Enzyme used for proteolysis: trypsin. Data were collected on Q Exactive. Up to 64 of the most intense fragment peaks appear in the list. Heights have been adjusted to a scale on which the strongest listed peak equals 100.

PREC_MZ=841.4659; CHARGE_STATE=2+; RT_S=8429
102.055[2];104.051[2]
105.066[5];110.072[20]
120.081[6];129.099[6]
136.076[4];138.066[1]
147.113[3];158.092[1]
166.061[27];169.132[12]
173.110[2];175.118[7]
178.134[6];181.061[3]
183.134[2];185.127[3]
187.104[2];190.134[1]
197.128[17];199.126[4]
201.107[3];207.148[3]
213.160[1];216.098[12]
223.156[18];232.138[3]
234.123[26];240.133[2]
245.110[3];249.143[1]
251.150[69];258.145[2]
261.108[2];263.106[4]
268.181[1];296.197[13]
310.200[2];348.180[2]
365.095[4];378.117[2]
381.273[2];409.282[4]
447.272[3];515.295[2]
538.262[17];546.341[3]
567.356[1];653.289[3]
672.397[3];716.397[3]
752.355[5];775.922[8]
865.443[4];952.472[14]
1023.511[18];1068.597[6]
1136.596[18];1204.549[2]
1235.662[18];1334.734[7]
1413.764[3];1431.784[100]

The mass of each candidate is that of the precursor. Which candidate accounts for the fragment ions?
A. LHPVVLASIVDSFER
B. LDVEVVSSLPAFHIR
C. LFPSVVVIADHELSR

Pick A, LHPVVLASIVDSFER. How many b and y ions does each candidate match? 15 for A, 1 for B and 1 for C.

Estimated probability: 99%
Annotation: 175.118: y1; 538.262: y4; 653.289: y5; 752.355: y6; 865.443: y7; 952.472: y8; 1023.511: y9; 1136.596: y10; 1235.662: y11; 1334.734: y12; 1431.784: y13; 716.397: y13++; 251.150: b2; 447.272: b4; 546.341: b5; 158.092: y1-NH3; 1413.764: y13-H2O; 775.922: y14-H2O++; 223.156: a2; 169.132: int. PV-CO; 185.127: int. LA; 197.128: int. PV; 213.160: int. VL; 296.197: int. PVV; 409.282: int. PVVL; 102.055: immonium E; 110.072: immonium H; 120.081: immonium F